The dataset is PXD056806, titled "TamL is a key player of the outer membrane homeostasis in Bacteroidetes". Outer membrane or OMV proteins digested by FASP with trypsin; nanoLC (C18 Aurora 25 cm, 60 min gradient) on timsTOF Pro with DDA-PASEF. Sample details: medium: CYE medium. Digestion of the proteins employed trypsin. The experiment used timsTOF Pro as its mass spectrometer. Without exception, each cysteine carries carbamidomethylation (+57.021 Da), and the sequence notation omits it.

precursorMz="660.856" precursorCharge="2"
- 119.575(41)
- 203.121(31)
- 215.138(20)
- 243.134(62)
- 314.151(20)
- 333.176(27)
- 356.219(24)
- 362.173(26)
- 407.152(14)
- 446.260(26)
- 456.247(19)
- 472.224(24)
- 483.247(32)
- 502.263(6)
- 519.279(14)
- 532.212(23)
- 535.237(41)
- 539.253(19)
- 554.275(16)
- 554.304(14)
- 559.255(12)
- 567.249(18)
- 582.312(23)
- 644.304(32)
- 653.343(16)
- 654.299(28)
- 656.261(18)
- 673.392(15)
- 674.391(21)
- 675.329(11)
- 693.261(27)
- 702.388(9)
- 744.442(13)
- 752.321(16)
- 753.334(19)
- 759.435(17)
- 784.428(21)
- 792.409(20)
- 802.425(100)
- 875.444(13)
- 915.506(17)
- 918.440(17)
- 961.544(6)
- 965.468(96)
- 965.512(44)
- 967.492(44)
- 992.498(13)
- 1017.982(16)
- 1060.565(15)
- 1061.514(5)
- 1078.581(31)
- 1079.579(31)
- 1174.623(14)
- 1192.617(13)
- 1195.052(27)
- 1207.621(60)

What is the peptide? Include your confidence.
IELYENILGEK (very high)

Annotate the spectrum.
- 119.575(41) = unknown
- 203.121(31) = unknown
- 215.138(20) = a2
- 243.134(62) = b2
- 314.151(20) = unknown
- 333.176(27) = y3
- 356.219(24) = b3
- 362.173(26) = unknown
- 407.152(14) = int. YEN
- 446.260(26) = y4
- 456.247(19) = unknown
- 472.224(24) = unknown
- 483.247(32) = y8^2+
- 502.263(6) = unknown
- 519.279(14) = b4
- 532.212(23) = unknown
- 535.237(41) = int. ELYE
- 539.253(19) = unknown
- 554.275(16) = unknown
- 554.304(14) = unknown
- 559.255(12) = unknown
- 567.249(18) = unknown
- 582.312(23) = unknown
- 644.304(32) = unknown
- 653.343(16) = unknown
- 654.299(28) = unknown
- 656.261(18) = unknown
- 673.392(15) = y6
- 674.391(21) = unknown
- 675.329(11) = unknown
- 693.261(27) = unknown
- 702.388(9) = unknown
- 744.442(13) = unknown
- 752.321(16) = unknown
- 753.334(19) = unknown
- 759.435(17) = unknown
- 784.428(21) = y7-H2O
- 792.409(20) = unknown
- 802.425(100) = y7
- 875.444(13) = b7
- 915.506(17) = unknown
- 918.440(17) = unknown
- 961.544(6) = unknown
- 965.468(96) = unknown
- 965.512(44) = y8
- 967.492(44) = unknown
- 992.498(13) = unknown
- 1017.982(16) = unknown
- 1060.565(15) = y9-H2O
- 1061.514(5) = unknown
- 1078.581(31) = y9
- 1079.579(31) = y9 isotope
- 1174.623(14) = unknown
- 1192.617(13) = unknown
- 1195.052(27) = unknown
- 1207.621(60) = y10